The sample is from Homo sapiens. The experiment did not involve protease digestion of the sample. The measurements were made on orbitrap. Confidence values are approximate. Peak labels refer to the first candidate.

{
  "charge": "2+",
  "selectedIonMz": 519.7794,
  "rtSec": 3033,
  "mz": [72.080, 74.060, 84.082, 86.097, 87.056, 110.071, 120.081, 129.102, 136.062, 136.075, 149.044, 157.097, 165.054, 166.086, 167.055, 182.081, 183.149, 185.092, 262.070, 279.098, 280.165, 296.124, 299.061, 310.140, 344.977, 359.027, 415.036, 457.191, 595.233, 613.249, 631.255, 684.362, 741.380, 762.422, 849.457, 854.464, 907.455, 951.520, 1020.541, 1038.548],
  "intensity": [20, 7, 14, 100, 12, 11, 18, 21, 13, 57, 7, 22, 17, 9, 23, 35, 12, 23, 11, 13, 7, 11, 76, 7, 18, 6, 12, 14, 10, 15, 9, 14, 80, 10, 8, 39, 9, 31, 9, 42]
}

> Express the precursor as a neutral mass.
1037.544 Da, which is the difference m/z − 1.00728 multiplied by 2.

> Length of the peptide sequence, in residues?
9 residues long.

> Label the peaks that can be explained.
86.097: imm(L/I) | 110.071: imm(H) | 157.097: a2 | 185.092: b2 | 280.165: b3-H2O | 684.362: y5 | 741.380: y6 | 854.464: y7 | 907.455: b8 | 951.520: y8 | 1038.548: p

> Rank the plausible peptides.
SPLGHRMQL
Confidence: 0.99
Alternatives: none found

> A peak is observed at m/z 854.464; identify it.
m/z: 854.464 | Ion: y7 | Description: the last 7 residues (LGHRMQL), charge 1+